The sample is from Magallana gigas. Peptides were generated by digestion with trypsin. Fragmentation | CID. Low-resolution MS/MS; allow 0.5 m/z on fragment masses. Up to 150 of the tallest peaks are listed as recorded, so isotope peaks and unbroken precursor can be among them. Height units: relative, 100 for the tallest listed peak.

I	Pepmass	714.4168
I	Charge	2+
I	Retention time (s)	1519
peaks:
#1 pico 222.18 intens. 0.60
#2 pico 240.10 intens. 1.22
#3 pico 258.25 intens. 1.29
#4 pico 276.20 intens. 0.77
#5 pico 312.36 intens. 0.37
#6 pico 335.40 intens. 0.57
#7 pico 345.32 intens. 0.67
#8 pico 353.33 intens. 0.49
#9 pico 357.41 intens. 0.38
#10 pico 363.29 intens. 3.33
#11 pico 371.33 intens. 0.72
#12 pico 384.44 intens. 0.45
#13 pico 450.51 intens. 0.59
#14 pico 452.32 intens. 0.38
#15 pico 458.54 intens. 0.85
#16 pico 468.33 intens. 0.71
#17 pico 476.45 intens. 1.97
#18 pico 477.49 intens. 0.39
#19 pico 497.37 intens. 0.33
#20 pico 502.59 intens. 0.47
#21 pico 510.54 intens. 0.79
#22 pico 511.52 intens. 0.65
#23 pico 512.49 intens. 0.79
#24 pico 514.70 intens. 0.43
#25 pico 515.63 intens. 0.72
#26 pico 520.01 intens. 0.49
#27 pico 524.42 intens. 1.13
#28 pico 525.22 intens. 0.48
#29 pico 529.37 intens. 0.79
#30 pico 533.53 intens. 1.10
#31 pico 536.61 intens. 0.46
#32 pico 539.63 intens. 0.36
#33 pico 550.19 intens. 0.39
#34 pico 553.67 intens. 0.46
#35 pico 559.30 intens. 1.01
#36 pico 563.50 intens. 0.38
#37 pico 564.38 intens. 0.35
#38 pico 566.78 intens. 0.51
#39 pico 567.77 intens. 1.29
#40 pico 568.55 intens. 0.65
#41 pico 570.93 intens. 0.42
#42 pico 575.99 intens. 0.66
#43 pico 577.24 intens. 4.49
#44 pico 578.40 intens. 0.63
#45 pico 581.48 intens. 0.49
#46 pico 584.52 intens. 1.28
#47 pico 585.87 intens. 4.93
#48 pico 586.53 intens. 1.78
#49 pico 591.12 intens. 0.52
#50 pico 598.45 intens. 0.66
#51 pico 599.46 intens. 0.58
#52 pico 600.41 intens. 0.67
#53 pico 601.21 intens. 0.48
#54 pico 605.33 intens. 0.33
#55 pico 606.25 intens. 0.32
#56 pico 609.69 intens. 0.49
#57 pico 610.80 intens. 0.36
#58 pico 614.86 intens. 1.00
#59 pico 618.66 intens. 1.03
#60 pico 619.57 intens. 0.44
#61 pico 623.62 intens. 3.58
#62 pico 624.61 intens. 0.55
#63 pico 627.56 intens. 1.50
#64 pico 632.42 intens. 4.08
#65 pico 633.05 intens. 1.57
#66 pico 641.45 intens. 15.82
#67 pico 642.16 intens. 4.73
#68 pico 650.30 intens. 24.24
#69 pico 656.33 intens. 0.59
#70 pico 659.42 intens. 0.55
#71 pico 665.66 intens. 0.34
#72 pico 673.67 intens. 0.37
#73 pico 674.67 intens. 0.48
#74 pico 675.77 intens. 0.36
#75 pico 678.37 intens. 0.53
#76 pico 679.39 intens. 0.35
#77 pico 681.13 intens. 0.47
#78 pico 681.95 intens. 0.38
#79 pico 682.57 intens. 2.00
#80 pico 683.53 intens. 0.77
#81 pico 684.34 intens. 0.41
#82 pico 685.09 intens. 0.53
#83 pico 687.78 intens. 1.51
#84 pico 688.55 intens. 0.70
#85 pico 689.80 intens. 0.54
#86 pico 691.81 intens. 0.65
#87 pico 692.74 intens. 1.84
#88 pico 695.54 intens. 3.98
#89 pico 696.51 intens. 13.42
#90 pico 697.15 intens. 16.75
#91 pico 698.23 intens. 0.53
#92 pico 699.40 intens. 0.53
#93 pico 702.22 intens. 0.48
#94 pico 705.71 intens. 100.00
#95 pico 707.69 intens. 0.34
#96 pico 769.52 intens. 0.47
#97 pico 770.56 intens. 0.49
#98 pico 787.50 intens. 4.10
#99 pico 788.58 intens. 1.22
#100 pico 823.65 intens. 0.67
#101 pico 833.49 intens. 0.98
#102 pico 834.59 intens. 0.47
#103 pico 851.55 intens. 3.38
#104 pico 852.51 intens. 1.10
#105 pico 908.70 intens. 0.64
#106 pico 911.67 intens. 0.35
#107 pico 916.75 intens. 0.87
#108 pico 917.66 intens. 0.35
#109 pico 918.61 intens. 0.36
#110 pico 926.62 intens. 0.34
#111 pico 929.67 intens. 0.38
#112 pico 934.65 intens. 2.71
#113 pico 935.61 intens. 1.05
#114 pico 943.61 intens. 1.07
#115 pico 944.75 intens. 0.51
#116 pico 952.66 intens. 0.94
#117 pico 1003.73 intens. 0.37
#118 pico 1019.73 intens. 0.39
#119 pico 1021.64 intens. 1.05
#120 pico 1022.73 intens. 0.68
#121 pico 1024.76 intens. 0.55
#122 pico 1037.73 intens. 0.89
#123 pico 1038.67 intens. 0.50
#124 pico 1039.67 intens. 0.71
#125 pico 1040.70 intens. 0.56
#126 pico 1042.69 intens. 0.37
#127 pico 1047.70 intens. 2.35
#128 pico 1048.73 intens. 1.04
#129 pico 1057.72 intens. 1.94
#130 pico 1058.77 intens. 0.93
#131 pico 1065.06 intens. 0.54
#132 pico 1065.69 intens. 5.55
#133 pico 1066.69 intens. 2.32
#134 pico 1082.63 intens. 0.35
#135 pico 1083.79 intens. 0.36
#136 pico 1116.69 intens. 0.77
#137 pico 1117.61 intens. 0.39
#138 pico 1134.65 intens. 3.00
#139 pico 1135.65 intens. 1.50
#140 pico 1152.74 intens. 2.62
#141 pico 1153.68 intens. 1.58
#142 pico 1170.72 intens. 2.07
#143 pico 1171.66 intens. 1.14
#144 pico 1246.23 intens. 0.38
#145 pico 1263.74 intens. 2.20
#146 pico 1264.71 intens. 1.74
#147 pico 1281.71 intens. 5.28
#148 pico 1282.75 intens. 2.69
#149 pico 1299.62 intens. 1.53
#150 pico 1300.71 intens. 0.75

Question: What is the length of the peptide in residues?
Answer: Number of residues: 12.

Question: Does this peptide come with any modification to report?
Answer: No modifications to list.

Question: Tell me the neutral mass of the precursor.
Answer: Using (m/z − 1.00728) × 2, the mass is 1426.819 Da.

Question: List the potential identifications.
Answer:
1) EKLNRPLTLSEK	near certain

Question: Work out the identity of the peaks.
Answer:
363.29	y3
585.87	y10²⁺
641.45	b5
650.30	y11²⁺
705.71	precursor-H2O²⁺
787.50	y7
788.58	y7+i
851.55	b7
852.51	b7+i
934.65	b8-H2O
1047.70	b9-H2O
1048.73	b9-H2O+i
1065.69	b9
1066.69	b9+i
1134.65	b10-H2O
1170.72	y10
1171.66	y10+i
1263.74	b11-H2O

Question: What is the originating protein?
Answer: Aconitate hydratase, mitochondrial (CGI_10020381, K1QMY1), residues 58 to 69 (shared; other genes: 1).

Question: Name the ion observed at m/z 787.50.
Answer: The signal at m/z 787.50 corresponds to y7, namely the last 7 residues (PLTLSEK), charge 1+.